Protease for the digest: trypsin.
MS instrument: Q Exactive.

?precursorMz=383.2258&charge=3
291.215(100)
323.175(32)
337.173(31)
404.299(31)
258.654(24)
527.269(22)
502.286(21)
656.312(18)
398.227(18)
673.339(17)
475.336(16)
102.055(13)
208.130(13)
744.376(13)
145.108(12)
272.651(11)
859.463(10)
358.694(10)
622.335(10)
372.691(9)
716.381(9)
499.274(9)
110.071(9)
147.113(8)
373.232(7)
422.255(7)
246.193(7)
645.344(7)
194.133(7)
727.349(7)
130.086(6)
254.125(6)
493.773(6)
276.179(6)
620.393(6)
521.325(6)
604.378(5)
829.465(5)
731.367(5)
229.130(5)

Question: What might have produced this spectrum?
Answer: (itraq4)-NREEAIK(itraq4) (confidence 0.99)

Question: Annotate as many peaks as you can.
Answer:
102.055 → imm(E)
145.108 → whole tag
208.130 → b2++
272.651 → b3++
291.215 → y1+
337.173 → b4++
372.691 → b5++
398.227 → b2-NH3+
404.299 → y2+
475.336 → y3+
527.269 → b3-NH3+
604.378 → y4+
645.344 → a4+
656.312 → b4-NH3+
673.339 → b4+
716.381 → a5+
727.349 → b5-NH3+
744.376 → b5+